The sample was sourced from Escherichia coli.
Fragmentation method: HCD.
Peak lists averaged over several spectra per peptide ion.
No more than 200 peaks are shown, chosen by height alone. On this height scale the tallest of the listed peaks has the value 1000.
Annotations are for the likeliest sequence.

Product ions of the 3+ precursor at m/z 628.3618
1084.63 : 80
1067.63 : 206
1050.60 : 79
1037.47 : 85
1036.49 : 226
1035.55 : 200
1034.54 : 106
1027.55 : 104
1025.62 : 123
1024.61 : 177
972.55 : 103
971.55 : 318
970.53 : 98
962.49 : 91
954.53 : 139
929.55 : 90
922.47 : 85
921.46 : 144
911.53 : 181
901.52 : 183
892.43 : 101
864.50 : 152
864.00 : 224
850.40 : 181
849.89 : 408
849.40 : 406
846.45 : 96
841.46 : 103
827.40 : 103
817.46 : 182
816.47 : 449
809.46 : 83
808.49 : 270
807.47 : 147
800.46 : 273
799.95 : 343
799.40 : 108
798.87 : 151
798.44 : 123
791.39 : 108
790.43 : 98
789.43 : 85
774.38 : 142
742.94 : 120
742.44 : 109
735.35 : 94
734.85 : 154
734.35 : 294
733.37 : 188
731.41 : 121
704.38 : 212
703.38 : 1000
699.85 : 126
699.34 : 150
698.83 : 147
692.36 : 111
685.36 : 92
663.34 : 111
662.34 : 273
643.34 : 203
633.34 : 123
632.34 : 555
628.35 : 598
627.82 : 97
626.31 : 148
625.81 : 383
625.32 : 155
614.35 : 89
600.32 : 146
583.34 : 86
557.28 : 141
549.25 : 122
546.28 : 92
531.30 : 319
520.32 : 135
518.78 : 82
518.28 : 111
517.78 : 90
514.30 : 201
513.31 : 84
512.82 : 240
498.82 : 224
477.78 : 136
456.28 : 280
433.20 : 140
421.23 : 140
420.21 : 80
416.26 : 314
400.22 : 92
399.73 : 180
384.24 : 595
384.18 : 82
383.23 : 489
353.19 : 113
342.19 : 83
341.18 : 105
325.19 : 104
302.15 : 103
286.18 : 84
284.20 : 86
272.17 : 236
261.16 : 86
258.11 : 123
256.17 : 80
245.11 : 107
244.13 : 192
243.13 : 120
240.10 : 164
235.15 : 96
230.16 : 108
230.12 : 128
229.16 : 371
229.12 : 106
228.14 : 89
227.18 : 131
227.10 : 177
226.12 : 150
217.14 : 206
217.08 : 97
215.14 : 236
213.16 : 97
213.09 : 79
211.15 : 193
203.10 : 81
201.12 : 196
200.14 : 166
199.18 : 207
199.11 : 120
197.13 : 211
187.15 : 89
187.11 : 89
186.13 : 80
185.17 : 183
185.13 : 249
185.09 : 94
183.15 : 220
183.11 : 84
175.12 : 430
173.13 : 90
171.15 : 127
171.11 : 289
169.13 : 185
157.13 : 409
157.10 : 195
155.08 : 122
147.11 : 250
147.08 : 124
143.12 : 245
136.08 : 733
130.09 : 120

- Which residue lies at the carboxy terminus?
  Arginine (R)

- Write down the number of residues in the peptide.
  A total of 17 residues.

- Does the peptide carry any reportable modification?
  Yes. What should be reported: carbamylation on the N-terminus.

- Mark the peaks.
  157.10 b1
175.12 y1
286.18 int(IAT)
399.73 y8-H2O^2
400.22 b3
416.26 y4
421.23 b7^2
456.28 y9-H2O^2
477.78 b8^2
512.82 y10-H2O^2
513.31 y10-NH3^2
531.30 y5
632.34 y6
633.34 y6 13C
685.36 y7-H2O
703.38 y7
704.38 y7 13C
742.44 y14^2
742.94 y14^2 13C
798.44 y8-H2O
799.95 y15^2
800.46 y15^2 13C
816.47 y8
817.46 y8 13C
841.46 b7
864.00 y16^2
864.50 y16^2 13C
911.53 y9-H2O
929.55 y9
954.53 b8
1024.61 y10-H2O
1025.62 y10-H2O 13C
1050.60 b9-NH3
1067.63 b9

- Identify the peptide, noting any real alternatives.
  (+43.01)-LKDGRLDILIATDVAAR [high]